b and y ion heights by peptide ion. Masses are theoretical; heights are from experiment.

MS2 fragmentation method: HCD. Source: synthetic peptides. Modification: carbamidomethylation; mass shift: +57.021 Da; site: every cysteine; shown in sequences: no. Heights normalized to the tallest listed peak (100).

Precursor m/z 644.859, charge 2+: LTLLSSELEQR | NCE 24
175.119 (3) y1+
215.139 (23) b2+
303.178 (7) y2+
328.223 (25) b3+
424.709 (1) y7++
432.220 (9) y3+
441.307 (13) b4+
481.251 (3) y8++
528.339 (5) b5+
537.793 (15) y9++
545.304 (11) y4+
588.317 (4) y10++
674.347 (9) y5+
744.414 (2) b7+
761.379 (31) y6+
848.411 (100) y7+
857.498 (1) b8+
961.495 (42) y8+
1074.579 (25) y9+
1175.627 (4) y10+

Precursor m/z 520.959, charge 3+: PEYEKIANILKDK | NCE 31
147.113 (54) y1+
227.103 (58) b2+
262.140 (31) y2+
308.705 (8) y5++
365.727 (4) y6++
380.697 (12) b6++
390.166 (12) b3+
390.235 (23) y3+
401.245 (8) y7++
416.216 (12) b7++
457.787 (4) y8++
473.237 (8) b8++
503.319 (42) y4+
519.209 (15) b4+
521.835 (27) y9++
529.779 (8) b9++
586.356 (15) y10++
616.403 (23) y5+
647.304 (19) b5+
650.369 (4) b11++
667.888 (100) y11++
707.882 (15) b12++
730.446 (27) y6+
732.409 (73) y12++
760.388 (8) b6+
801.483 (35) y7+
914.567 (15) y8+
1042.662 (4) y9+
1171.636 (4) b10+

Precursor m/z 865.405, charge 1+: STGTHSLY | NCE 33
182.081 (3) y1+
189.087 (6) b2+
347.156 (7) b4+
382.197 (2) y3+
484.215 (74) b5+
519.256 (49) y4+
571.247 (100) b6+
620.304 (11) y5+
677.325 (10) y6+
684.331 (47) b7+
778.373 (4) y7+

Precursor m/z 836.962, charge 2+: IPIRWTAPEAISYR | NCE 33
175.119 (100) y1+
211.144 (29) b2+
324.228 (9) b3+
425.214 (11) y3+
480.329 (38) b4+
568.317 (13) b10++
609.336 (73) y5+
675.352 (13) y11++
780.420 (24) y13++
835.431 (67) y7+
838.493 (36) b7+
906.468 (36) y8+
1007.516 (62) y9+
1064.589 (58) b9+
1135.626 (42) b10+
1193.595 (84) y10+
1248.710 (11) b11+
1335.742 (9) b12+
1498.805 (24) b13+

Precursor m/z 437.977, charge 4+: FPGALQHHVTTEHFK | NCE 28
147.113 (30) y1+
216.124 (7) y3++
245.128 (9) b2+
294.181 (33) y2+
333.507 (22) y8+++
373.187 (4) b4+
381.693 (7) y6++
397.209 (15) b11+++
431.240 (30) y3+
444.727 (4) b8++
459.574 (13) y11+++
483.253 (17) y12+++
499.756 (35) y8++
502.260 (63) y13+++
534.611 (100) y14+++
560.283 (11) y4+
568.286 (35) y9++
632.315 (11) y10++
661.330 (26) y5+
688.857 (33) y11++
724.376 (17) y12++
752.886 (50) y13++
762.378 (50) y6+
861.446 (24) y7+
998.505 (13) y8+

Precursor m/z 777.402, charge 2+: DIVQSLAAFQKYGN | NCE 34
133.061 (11) y1+
190.082 (3) y2+
229.118 (100) b2+
328.187 (39) b3+
353.146 (9) y3+
456.245 (13) b4+
481.241 (56) y4+
543.277 (16) b5+
609.299 (19) y5+
656.361 (4) b6+
727.398 (7) b7+
756.367 (27) y6+
798.436 (5) b8+
827.405 (23) y7+
898.442 (21) y8+
945.504 (1) b9+
1011.526 (8) y9+
1098.558 (14) y10+
1226.616 (5) y11+
1325.685 (1) y12+

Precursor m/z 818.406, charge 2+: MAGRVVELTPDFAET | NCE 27
120.066 (4) y1+
203.085 (2) b2+
249.108 (8) y2+
320.145 (3) y3+
416.207 (2) b4+
428.739 (2) b8++
467.214 (3) y4+
479.263 (7) b9++
515.276 (3) b5+
527.789 (1) b10++
585.303 (10) b11++
614.344 (15) b6+
658.837 (13) b12++
679.293 (40) y6+
694.356 (12) b13++
743.387 (20) b7+
758.877 (4) b14++
780.341 (13) y7+
856.471 (40) b8+
957.519 (100) b9+
1022.468 (1) y9+
1169.598 (28) b11+
1316.667 (15) b12+
1387.704 (20) b13+

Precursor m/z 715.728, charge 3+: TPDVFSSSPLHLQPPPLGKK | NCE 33
147.113 (17) y1+
199.108 (19) b2+
275.208 (3) y2+
314.135 (57) b3+
332.229 (9) y3+
413.203 (25) b4+
445.313 (2) y4+
542.366 (14) y5+
557.840 (7) y10++
560.271 (3) b5+
584.785 (7) b11++
639.419 (21) y6+
662.909 (12) y12++
705.357 (2) b13++
706.425 (3) y13++
736.472 (100) y7+
749.941 (8) y14++
793.457 (30) y15++
864.530 (3) y8+
866.991 (39) y16++
916.525 (10) y17++
974.039 (10) y18++
977.614 (13) y9+
1031.504 (7) b10+
1114.673 (4) y10+
1324.810 (2) y12+